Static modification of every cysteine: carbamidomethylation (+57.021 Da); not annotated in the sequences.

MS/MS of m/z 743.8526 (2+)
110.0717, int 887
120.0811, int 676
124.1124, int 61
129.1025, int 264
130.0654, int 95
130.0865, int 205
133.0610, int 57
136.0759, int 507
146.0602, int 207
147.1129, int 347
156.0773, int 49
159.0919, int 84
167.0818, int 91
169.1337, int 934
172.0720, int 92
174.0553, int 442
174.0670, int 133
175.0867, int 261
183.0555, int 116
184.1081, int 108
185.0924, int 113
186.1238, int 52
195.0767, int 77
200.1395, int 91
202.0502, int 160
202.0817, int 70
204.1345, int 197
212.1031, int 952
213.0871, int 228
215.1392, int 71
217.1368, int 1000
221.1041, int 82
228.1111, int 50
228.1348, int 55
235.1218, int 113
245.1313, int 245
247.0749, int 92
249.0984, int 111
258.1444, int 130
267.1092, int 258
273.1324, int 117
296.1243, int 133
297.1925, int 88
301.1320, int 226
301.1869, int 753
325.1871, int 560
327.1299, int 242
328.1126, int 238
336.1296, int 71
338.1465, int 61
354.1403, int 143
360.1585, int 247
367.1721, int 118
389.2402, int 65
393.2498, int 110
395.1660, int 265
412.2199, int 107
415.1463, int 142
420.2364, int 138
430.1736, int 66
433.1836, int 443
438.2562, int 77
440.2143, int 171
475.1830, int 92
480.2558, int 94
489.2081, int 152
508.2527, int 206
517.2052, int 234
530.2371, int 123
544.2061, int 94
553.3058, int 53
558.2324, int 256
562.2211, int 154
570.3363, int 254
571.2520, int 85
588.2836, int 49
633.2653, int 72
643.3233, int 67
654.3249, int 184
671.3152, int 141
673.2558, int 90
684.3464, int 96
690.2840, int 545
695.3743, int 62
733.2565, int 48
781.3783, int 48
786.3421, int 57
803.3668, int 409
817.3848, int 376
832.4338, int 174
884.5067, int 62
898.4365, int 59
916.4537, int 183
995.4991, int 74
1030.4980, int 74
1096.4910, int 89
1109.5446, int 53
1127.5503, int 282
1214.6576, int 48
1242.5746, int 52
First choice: IMDPNIIGAEHYN, 0.99
Molecular formula: C65H99N17O21S | Monoisotopic mass: 1485.6922 Da | Bond coverage: 11 of 12 | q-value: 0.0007 | Precursor neutral mass: 1485.691 Da | Residues whose order the peaks leave open: I1-M2
Annotated peaks: y1 = 133.0610 | y2 = 296.1243 | y3 = 433.1836 | y4 = 562.2211 | y5 = 633.2653 | y6 = 690.2840 | y7 = 803.3668 | y8 = 916.4537 | y9 = 1030.4980 | y10 = 1127.5503 | y11 = 1242.5746 | b2 = 245.1313 | b3 = 360.1585 | b5 = 571.2520 | b6 = 684.3464 | y6-17 = 673.2558 | y7-17 = 786.3421 | y8-18 = 898.4365 | y10-18 = 1109.5446 | a2 = 217.1368 | int PNI = 325.1871 | int DPN = 327.1299 | int AEH = 338.1465 | int GAEH = 395.1660 | int EHY = 430.1736 | int DPNI = 440.2143 | imm. H = 110.0717 | imm. Y = 136.0759

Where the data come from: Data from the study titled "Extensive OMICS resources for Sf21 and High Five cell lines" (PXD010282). Species in the dataset: Spodoptera frugiperda and Trichoplusia ni. The sample: strain: Sf21; material: cells; extract: tryptic peptides, high pH reversed-phase prefractionated; method: MaxQuant Andromeda peak list, HCD FTMS. Protein digestion was performed with trypsin. Multiply charged fragments may be listed at their singly charged m/z, since the data were charge-deconvoluted.